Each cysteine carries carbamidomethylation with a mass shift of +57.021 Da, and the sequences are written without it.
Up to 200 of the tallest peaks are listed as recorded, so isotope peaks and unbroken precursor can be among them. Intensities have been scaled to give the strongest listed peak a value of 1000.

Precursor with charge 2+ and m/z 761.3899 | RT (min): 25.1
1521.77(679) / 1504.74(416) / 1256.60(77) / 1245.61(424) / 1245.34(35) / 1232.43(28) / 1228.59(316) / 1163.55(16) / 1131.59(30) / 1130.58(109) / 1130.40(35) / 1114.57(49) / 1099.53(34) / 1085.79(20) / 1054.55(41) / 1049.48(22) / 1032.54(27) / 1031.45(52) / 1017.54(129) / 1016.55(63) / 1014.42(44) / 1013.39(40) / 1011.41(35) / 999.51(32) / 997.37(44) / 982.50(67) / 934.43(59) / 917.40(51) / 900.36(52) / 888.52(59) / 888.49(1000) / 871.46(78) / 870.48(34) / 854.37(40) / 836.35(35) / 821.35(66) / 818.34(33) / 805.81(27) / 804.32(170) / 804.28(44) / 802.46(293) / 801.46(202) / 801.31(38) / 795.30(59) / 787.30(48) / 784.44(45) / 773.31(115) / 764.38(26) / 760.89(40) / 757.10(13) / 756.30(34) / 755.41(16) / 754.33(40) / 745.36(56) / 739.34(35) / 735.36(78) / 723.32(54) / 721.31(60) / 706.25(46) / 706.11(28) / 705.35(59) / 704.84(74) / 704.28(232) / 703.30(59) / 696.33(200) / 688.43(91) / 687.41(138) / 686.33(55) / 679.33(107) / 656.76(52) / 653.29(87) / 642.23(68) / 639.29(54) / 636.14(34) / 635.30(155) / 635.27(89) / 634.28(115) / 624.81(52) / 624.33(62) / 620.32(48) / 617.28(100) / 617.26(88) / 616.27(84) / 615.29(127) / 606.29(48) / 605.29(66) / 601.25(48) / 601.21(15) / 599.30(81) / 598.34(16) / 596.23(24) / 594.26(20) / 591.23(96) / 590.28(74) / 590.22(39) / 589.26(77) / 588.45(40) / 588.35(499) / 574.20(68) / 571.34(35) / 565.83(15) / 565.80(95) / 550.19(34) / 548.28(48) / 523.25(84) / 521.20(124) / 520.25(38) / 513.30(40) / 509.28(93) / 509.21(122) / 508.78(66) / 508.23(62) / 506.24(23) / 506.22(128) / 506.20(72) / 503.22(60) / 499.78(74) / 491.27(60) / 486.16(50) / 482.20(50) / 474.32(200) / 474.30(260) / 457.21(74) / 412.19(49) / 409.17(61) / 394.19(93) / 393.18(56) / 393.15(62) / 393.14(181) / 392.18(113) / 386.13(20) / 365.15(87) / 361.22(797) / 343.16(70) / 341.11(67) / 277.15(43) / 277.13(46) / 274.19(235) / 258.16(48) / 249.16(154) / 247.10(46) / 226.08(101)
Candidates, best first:
* IYDNQSNVNLSVR (0.99)
Mods: none; Monoisotopic mass: 1520.7583 Da; Precursor mass error: +4.5 ppm; Matched intensity: 46%; Bond coverage: 11 of 12; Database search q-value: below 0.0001; Source protein: Leu/Ile/Val-binding protein homolog 5 (BruAb2_1129, Q576D4); Location: 82-94; Measured neutral mass: 1520.765 Da; Order not shown by the fragments: V12-R13
Explained peaks: a2+ (249.16); y2+ (274.19); b2+ (277.15); y3+ (361.22); b3+ (392.18); y4+ (474.30); y9-H2O++ (499.78); b4+ (506.22); y9++ (508.78); int(YDNQ) (521.20); y10++ (565.80); y5+ (588.35); a5+ (606.29); b5-H2O+ (616.27); b5-NH3+ (617.26); b5+ (634.28); y6+ (687.41); y12-NH3++ (696.33); b6-H2O+ (703.30); b6-NH3+ (704.28); y12++ (704.84); y12++ 13C (705.35); b6+ (721.31); y7-NH3+ (784.44); y7+ (801.46); b7-NH3+ (818.34); y8-H2O+ (870.48); y8-NH3+ (871.46); y8+ (888.49); b8-NH3+ (917.40); b8+ (934.43); y9-NH3+ (999.51); y9+ (1016.55); b9-NH3+ (1031.45); y10+ (1130.58); y10+ 13C (1131.59); y11-NH3+ (1228.59); y11+ (1245.61)

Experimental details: Species of origin: Brucella abortus. Sample conditions: material: cell lysate; extract: Strep-tag affinity pull-down of MpcA (MagStrep XT beads). Protein cleavage by trypsin. Tandem mass spectra were obtained on timsTOF Pro.